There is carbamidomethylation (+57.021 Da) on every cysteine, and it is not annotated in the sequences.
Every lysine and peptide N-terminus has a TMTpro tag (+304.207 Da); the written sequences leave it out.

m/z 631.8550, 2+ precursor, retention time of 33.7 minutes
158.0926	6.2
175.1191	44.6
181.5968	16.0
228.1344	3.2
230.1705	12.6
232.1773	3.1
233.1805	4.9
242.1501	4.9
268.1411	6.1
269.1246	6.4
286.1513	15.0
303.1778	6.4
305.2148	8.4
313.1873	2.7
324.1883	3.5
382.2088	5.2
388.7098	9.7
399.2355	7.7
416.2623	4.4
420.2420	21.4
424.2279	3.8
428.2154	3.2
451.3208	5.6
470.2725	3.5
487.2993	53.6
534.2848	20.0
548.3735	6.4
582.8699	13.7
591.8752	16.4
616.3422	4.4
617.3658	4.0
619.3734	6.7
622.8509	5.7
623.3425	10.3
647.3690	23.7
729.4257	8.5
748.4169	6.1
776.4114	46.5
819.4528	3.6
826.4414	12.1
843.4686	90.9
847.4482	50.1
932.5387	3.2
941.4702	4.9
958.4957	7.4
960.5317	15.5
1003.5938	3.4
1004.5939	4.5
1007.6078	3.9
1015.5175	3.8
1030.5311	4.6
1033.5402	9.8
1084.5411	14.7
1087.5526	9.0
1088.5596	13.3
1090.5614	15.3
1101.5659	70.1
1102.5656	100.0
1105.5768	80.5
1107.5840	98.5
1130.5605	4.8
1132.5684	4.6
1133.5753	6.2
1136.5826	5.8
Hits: {"DNLEALQR": 0.99}
Formula: C47[13C]7H92N14[15N]2O18
Calculated monoisotopic mass: 1261.6951 Da
Cleavages seen: 7 of 7
Protein's organism: Mus musculus
Measured neutral mass: 1261.695 Da
Matched peaks:
- 158.09: y1-NH3
- 175.12: y1
- 228.13: int NL
- 242.15: int LQ
- 286.15: y2-NH3
- 303.18: y2
- 305.21: cleaved tag
- 313.19: int ALQ
- 399.24: y3-NH3
- 416.26: y3
- 420.24: b1
- 428.22: int NLEA
- 470.27: y4-NH3
- 487.30: y4
- 534.28: b2
- 616.34: y5
- 619.37: a3
- 622.85: p-H2O²⁺
- 623.34: p-NH3²⁺
- 647.37: b3
- 729.43: y6
- 748.42: a4
- 776.41: b4
- 819.45: a5
- 826.44: y7-NH3
- 843.47: y7
- 847.45: b5
- 932.54: a6
- 960.53: b6

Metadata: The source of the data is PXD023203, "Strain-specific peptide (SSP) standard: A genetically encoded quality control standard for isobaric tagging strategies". The biological material was derived from Mus musculus. The sample: material: liver; mixed channels: liver from 8 mouse strains (129S1/SvImJ, A/J, C57BL/6J, CAST/EiJ, NOD/ShiLtJ, NZO/HlLtJ, PWK/PhJ, WSB/EiJ). For digestion, trypsin was used. For these measurements the instrument was Orbitrap Eclipse and fragmentation was done by HCD.